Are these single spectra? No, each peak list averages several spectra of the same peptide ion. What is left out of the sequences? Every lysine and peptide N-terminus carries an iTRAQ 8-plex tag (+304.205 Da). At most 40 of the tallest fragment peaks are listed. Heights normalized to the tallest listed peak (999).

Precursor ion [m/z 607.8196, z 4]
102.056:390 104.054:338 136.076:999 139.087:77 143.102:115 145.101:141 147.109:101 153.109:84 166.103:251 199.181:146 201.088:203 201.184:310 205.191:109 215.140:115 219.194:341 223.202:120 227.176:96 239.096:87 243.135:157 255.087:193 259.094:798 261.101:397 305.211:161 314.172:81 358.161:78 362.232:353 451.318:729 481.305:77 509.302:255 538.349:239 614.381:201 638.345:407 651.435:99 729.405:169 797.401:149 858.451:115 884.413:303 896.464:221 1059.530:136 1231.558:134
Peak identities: 451.318 y1 +K, 614.381 y2 +Y, 729.405 y3 +D, 858.451 y4 +E, 362.232 b1 +G, 509.302 b2 +F, 638.345 b3 +E, 884.413 b5 +MD, 1231.558 b8 +FAE, 481.305 a2, 199.181 internal LL-CO, 201.088 internal AE, 215.140 internal EL-CO, 227.176 internal LL, 243.135 internal EL, 314.172 internal AEL, 358.161 internal LED, 102.056 immonium E, 104.054 immonium M, 136.076 immonium Y, 305.211 tag ion
Likeliest peptide: GFEMDFAELLLEDYK
Match confidence: almost certain, 99%
Modified residues: only the fixed ones
Elemental formula: C98[13C]14H170N22[15N]2O33S
Monoisotopic mass: 2427.2493 Da
Order taken from the database: M4-D5, F6-E8

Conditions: Sampled organism(s): Escherichia coli. Ion dissociation was performed by HCD.